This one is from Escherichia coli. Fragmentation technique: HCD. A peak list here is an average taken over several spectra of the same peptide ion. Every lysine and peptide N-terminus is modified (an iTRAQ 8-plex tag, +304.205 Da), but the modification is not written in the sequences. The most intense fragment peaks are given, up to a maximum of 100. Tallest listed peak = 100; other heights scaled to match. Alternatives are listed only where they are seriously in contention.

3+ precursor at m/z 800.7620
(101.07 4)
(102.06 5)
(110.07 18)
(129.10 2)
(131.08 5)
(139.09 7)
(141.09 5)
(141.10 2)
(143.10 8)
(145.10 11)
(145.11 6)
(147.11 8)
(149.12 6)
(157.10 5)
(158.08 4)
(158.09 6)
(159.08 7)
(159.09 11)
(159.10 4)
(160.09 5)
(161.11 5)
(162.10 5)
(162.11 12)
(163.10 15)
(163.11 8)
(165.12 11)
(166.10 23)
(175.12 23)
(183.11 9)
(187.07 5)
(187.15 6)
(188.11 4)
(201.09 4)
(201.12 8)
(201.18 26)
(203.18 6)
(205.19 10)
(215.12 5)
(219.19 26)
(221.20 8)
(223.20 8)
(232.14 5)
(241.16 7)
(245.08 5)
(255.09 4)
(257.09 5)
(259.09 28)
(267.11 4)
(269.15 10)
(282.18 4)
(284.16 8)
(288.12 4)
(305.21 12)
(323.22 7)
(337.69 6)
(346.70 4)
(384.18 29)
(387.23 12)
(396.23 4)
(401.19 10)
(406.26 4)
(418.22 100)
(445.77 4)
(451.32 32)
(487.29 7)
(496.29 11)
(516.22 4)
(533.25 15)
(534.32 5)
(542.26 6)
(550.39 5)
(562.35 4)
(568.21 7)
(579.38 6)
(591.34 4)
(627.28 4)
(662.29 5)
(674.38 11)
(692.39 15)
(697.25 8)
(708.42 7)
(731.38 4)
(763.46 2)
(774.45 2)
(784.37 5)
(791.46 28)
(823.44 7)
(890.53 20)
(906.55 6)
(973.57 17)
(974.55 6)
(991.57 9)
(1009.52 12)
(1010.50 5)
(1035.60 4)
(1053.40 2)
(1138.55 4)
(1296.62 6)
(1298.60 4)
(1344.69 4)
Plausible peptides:
#1 TQGTVVTISAEGEDEQK	almost certain, 99%
Theoretical neutral mass: 2399.2641 Da | From protein: Phosphocarrier protein HPr (ptsH, P0AA04) | Protein's organism: Escherichia coli | Residues whose order the peaks leave open: S9-A10, G12-E13
Explained peaks: y1 (451.32); y2 (579.38); y3 (708.42); y4 (823.44); y6 (1009.52); y7 (1138.55); y9 (1296.62); b1 (406.26); b2 (534.32); b3 (591.34); b4 (692.39); b5 (791.46); b6 (890.53); b7 (991.57); y2-NH3 (562.35); b4-H2O (674.38); b7-H2O (973.57); b7-NH3 (974.55); a5 (763.46); internal SAE (288.12); immonium Q (101.07); immonium E (102.06); whole tag (305.21)